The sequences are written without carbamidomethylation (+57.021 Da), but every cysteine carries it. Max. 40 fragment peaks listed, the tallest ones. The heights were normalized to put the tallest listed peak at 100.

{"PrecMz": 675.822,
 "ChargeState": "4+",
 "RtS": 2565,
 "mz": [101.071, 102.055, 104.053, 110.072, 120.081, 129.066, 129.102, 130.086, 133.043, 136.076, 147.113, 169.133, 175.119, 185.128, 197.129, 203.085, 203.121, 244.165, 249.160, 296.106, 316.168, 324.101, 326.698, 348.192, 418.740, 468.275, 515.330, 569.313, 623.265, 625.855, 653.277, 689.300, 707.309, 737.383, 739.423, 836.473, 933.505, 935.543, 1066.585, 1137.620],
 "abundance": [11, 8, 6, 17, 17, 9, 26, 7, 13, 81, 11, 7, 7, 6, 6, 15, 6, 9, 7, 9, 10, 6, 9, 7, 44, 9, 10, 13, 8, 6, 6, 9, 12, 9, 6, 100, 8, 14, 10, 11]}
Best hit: K(+162.05)SVDDYQECYLAMVPSHAVVAR
Confidence in the match: 0.25
Next best: another sequence or form (prob. 0.75)
What each peak is: 175.119 y1; 515.330 y5; 326.698 y6++; 739.423 y7; 836.473 y8; 418.740 y8++; 935.543 y9; 468.275 y9++; 1066.585 y10; 1137.620 y11; 569.313 y11++; 625.855 y12++; 707.309 b5; 689.300 b5-H2O; 169.133 int VP-CO; 185.128 int LA; 197.129 int VP; 203.085 int AM; 296.106 int CY-CO; 316.168 int LAM; 324.101 int CY; 348.192 int YLA; 101.071 immonium Q; 102.055 immonium E; 104.053 immonium M; 110.072 immonium H; 133.043 immonium C(cam); 136.076 immonium Y

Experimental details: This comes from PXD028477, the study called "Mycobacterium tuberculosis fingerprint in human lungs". Organisms in this study: Homo sapiens and Mycobacterium tuberculosis H37Rv. Sample conditions: material: exhaled breath condensate; extract: total protein, trypsin digest. Protein cleavage by trypsin. The data come from Q Exactive HF-X.